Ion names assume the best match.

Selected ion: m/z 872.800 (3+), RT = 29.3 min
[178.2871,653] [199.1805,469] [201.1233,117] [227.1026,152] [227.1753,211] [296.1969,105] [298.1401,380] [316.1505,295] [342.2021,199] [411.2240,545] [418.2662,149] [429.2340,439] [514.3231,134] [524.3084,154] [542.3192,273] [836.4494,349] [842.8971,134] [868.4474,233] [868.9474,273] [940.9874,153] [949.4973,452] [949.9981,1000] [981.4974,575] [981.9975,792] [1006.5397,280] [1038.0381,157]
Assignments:
199.1805,a2
201.1233,y4-NH3(2+)
227.1026,int PE
227.1753,b2
298.1401,int PEA
316.1505,int IDS
342.2021,b3
411.2240,b4-H2O
418.2662,y4
429.2340,b4
514.3231,a5
524.3084,b5-H2O
542.3192,b5
836.4494,y17-CH4SO(2+)
868.4474,y17(2+)
868.9474,y17(2+) 13C
949.4973,y19-CH4SO(2+)
949.9981,y19-CH4SO(2+) 13C
981.4974,y19(2+)
981.9975,y19(2+) 13C
1038.0381,y20(2+)
Sequence: LIDSIIPEPLGGAHRNPEAM[Oxidation]AASLK
Probability: 90%
Molecular formula: C114H190N32O36S
Calculated mass: 2615.3741 Da
Share of listed intensity explained: 85%
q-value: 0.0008
From protein: Acetyl-coenzyme A carboxylase carboxyl transferase subunit alpha (accA, P0ABD6)
Organism: Escherichia coli
Neutral mass: 2615.378 Da
Order taken from the database: P7-E8, P9-A21, A22-K25

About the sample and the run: Biological source: Escherichia coli. Experimental condition: run type: fraction series; strain: K12; material: affinity pull-down eluate from cell lysate; genotype: SPA-tagged nusG; treatment: anti-FLAG pull-down, bait NusG; extract: sulfo-SDA crosslinked tryptic peptides, peptide size exclusion fraction; fraction: SEC fraction 06. Digestion protease: trypsin. Data were collected on Orbitrap Fusion Lumos.